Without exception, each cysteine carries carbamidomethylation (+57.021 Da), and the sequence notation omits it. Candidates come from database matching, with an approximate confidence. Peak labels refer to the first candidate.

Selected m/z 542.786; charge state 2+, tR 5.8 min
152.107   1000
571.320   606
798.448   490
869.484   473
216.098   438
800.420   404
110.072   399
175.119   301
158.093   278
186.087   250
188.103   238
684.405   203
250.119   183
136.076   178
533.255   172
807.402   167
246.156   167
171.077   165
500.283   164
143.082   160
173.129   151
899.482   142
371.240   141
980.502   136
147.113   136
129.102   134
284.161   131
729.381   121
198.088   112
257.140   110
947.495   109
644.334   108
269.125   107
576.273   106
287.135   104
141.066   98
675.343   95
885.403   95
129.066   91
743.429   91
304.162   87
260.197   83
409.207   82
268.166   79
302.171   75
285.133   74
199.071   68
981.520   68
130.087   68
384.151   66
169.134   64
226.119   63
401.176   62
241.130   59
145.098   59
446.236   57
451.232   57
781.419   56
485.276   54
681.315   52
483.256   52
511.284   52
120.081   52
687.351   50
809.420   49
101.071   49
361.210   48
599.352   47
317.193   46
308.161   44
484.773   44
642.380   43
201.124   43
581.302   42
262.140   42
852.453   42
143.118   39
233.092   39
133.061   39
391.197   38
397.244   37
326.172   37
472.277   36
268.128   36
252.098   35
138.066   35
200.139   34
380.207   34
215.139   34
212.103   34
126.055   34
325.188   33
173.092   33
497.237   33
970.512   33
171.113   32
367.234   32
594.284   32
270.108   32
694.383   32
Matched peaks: 800.420 (y7+); 158.093 (a2+); 186.087 (b2+); 533.255 (y5+); 899.482 (y8+); 147.113 (y1+); 129.102 (y1-H2O+); 729.381 (y6+); 130.087 (y1-NH3+); 361.210 (y3+); 262.140 (y2+); 268.128 (b3-NH3+); 970.512 (y9+)
Likeliest peptide: NAVAK[+68.0262]GDVDK [very likely]
PTMs: crotonylation on K5 | Formula: C46H77N13O17 | Calculated mass: 1083.5560 Da | Intensity explained: 16% | Cleavages seen: 8 of 9 | Neutral mass: 1083.557 Da | Order taken from the database: G6-D7

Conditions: The sample is from Escherichia coli. Sample details: material: whole-cell protein; genotype: wild type; extract: crotonyl-lysine peptide enrichment. Proteolysis: trypsin. Note that the data were acquired on Q Exactive with HCD fragmentation.